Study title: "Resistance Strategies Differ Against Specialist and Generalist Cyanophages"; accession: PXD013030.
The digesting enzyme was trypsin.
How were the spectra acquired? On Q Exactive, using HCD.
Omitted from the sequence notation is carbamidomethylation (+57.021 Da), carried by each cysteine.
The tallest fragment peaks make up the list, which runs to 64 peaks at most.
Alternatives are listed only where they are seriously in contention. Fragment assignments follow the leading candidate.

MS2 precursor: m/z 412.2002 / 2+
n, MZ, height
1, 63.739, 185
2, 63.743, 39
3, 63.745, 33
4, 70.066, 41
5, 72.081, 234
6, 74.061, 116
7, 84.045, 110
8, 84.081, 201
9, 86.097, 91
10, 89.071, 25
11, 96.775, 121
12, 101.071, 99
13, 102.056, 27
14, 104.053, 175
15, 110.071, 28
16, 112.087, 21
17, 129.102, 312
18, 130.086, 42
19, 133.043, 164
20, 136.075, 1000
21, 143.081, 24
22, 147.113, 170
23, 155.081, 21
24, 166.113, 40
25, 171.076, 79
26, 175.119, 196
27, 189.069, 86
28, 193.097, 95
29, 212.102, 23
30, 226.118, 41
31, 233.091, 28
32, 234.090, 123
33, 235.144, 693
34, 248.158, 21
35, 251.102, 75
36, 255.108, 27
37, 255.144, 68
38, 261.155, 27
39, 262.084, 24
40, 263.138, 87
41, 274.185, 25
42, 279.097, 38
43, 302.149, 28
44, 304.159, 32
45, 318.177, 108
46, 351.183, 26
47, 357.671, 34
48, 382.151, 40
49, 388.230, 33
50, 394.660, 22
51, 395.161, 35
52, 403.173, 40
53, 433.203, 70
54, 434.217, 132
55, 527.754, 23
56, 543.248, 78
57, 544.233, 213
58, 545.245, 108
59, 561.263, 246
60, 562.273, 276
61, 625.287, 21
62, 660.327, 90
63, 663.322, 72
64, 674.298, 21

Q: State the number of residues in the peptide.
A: A total of 7 residues.

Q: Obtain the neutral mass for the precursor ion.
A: It is 822.386 Da, since (m/z − 1.00728) × 2 gives that value.

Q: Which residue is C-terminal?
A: K, that is, lysine.

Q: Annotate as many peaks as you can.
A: 147.11 y(1), 261.16 y(2), 318.18 y(3), 433.20 y(4), 561.26 y(5), 660.33 y(6), 263.14 b(2), 129.10 y(1)-H2O, 130.09 y(1)-NH3, 543.25 y(5)-H2O, 544.23 y(5)-NH3, 235.14 a(2), 72.08 immonium V, 84.05 immonium Q-NH3, 84.08 immonium K-NH3, 101.07 immonium Q, 136.08 immonium Y

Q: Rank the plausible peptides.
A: YVQDGNK (prob. 0.99)

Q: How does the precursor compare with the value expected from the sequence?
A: Calculated m/z 412.2009 implies an error of -1.6 ppm.

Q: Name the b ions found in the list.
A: b2.